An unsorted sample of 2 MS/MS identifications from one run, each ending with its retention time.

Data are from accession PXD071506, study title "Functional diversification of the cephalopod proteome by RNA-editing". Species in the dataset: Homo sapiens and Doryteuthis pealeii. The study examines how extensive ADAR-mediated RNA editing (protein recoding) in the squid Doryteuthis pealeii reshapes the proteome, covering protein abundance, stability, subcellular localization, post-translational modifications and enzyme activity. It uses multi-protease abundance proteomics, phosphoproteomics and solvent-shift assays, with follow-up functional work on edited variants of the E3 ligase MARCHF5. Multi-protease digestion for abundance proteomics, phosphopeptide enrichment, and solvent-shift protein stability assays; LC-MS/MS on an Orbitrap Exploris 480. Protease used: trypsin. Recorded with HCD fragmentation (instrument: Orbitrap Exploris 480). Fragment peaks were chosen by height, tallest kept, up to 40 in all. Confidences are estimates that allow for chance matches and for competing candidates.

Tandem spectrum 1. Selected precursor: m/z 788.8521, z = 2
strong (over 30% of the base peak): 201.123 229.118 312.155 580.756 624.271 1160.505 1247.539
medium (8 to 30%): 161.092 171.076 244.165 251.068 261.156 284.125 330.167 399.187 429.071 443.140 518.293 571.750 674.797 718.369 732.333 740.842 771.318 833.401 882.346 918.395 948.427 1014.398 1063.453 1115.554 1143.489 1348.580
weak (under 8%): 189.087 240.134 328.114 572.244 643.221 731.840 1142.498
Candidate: DLTSPDDDAEKENK
P(correct): 0.99
Peak identities:
161.092,internal TS-CO
171.076,internal TS-H2O
189.087,internal TS
201.123,a2
229.118,b2
261.156,y2
312.155,b3-H2O
328.114,internal PDD
330.167,b3
399.187,b4-H2O
443.140,internal PDDD
518.293,y4
571.750,y10-H2O²⁺
572.244,y10-NH3²⁺
580.756,y10²⁺
624.271,y11²⁺
643.221,internal PDDDAE
674.797,y12²⁺
718.369,y6
833.401,y7
948.427,y8
1063.453,y9
1142.498,y10-H2O
1143.489,y10-NH3
1160.505,y10
1247.539,y11
1348.580,y12
Recorded at 28.5 min

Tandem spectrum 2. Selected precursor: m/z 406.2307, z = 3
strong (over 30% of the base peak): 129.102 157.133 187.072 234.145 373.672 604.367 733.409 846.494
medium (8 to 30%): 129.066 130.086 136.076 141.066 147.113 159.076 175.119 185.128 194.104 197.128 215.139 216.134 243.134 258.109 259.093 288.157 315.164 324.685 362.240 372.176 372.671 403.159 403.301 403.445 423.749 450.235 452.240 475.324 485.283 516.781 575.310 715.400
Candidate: LAGELEELKSK
P(correct): 0.99
Peak identities:
129.066,internal AG
129.102,y1-H2O
130.086,y1-NH3
147.113,y1
157.133,a2
159.076,internal GE-CO
185.128,b2
187.072,internal GE
215.139,internal EL-CO
216.134,y2-H2O
234.145,y2
243.134,internal EL
258.109,internal AGE
259.093,internal EE
362.240,y3
372.176,internal ELE
423.749,y7²⁺
475.324,y4
516.781,y9²⁺
604.367,y5
715.400,y6-H2O
733.409,y6
846.494,y7
Recorded at 43.5 min